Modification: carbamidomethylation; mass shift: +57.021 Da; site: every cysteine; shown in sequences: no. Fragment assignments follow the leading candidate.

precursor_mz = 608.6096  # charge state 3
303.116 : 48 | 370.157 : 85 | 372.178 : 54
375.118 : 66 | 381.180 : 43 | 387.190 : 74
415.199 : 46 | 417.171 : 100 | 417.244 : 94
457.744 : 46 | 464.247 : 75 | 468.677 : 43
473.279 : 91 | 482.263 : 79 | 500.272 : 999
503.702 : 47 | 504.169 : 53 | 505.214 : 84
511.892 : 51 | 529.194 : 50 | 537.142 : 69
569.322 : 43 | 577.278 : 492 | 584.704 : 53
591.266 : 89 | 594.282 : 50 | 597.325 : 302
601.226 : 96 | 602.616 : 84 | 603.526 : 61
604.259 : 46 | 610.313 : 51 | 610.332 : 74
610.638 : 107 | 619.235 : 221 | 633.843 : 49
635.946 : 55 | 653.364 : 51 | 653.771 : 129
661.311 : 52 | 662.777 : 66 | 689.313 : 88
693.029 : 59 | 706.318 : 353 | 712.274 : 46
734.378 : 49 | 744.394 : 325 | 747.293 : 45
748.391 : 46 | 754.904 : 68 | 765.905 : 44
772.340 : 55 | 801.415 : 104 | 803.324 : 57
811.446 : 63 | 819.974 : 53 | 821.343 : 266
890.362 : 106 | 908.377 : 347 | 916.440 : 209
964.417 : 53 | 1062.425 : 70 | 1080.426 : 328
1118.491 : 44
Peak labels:
417.244	y3
577.278	y4
706.318	y5
821.343	y6
908.377	y7
1080.426	y9
662.777	y11²⁺
387.190	b3
500.272	b4
597.325	b5
744.394	b6
801.415	b7
916.440	b8
1118.491	b10
890.362	y7-H2O
1062.425	y9-H2O
653.771	y11-H2O²⁺
370.157	b3-NH3
482.263	b4-H2O
372.178	internal EEI
619.235	internal PFGDSD
Matches:
- KEEIPFGDSDECEIR (confidence 0.99)
Modified residues: only the fixed ones
Share of listed intensity explained: 65%
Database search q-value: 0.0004
Measured neutral mass: 1822.807 Da
Stretches of unproven order: K1-E3, E13-R15

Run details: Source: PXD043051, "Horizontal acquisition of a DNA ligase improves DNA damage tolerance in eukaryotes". Sampled organism(s): Adineta vaga. Experimental condition: material: whole animal soluble protein extract. For digestion, trypsin was used. MS/MS acquired on timsTOF Pro.